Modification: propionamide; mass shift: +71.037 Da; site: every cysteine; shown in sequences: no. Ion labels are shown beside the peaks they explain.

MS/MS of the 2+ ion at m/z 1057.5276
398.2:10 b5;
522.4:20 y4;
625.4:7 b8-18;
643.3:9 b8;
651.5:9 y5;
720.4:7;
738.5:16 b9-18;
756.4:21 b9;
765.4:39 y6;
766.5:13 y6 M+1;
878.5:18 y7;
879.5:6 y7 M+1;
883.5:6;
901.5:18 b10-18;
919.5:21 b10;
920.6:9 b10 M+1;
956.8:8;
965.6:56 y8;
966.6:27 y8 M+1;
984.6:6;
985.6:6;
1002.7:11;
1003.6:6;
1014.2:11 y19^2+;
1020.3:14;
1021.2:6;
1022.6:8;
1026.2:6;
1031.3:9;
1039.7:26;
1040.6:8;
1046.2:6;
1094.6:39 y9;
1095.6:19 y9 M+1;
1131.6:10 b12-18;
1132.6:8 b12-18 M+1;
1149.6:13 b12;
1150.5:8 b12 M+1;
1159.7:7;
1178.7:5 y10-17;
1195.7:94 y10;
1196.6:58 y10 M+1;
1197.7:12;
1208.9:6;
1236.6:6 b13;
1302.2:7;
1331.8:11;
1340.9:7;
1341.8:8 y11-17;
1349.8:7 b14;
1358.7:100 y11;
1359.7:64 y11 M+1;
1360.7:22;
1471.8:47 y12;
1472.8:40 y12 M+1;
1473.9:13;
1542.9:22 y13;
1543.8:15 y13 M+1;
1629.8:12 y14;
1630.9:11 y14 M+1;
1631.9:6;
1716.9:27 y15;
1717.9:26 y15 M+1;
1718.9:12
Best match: SPGGVSSALYTESINEFLSR
Confidence in the match: secure, 99%
Elemental formula: C92H144N24O33
Mass error: +3.7 ppm
Explained intensity: 80%
Cleavages seen: 13 of 19

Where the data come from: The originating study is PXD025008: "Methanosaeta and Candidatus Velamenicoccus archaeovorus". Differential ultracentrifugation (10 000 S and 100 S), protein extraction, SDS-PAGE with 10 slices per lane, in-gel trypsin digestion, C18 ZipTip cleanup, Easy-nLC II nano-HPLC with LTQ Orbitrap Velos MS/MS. Experimental condition: run type: fraction series; organism: Methanosaeta and Candidatus Velamenicoccus archaeovorus (enrichment culture); material: cells; medium: methanogenic medium with limonene as carbon source; fraction: gel slice 10. Cleavage enzyme: trypsin. Spectra were recorded on LTQ Orbitrap Velos using CID fragmentation. MS2 resolution: low (0.5 m/z tolerance).